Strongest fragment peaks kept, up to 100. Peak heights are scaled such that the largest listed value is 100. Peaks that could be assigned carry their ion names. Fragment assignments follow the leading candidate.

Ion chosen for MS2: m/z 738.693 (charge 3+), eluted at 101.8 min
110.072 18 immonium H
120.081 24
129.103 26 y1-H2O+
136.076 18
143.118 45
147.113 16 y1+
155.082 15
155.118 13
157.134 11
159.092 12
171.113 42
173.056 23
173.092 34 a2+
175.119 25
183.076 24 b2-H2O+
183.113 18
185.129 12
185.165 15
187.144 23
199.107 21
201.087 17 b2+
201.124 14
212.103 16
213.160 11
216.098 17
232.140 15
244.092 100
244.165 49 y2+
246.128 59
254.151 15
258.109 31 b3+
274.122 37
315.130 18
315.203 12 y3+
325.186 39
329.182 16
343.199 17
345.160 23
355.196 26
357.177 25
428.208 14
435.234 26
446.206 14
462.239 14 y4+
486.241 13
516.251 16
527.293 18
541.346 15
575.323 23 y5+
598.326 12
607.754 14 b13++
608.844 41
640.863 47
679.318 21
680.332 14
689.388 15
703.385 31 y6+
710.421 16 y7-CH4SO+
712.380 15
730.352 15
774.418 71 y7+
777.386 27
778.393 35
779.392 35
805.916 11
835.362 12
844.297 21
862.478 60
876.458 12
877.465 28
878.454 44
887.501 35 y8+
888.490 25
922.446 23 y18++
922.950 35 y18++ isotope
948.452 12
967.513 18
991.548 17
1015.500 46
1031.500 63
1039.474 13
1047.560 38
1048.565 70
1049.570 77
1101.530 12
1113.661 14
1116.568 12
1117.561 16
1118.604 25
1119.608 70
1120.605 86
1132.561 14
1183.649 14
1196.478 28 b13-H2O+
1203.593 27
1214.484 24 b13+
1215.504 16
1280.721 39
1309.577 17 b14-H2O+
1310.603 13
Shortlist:
1. EAGIGSSSHSADDILAQLM[Oxidation]APK (confidence 0.99)
Theoretical neutral mass: 2213.0634 Da | Share of listed intensity explained: 21% | Cleavages seen: 12 of 21 | Observed mass: 2213.057 Da | Stretches of unproven order: E1-A2, G5-D13
Apparently also in the isolation window: C[Carbamidomethyl]IATPDM[Oxidation]MPLVGR/2 at m/z 738.85, with y1+ 175.12, y2+ 232.14, b2+ 274.12, b3+ 345.16, b4+ 446.21, y5+ 541.35, y9+ 1031.50, y11+ 1203.59

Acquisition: Protein digestion was performed with trypsin. Instrument used: Orbitrap Exploris 480. Fragmentation used: HCD.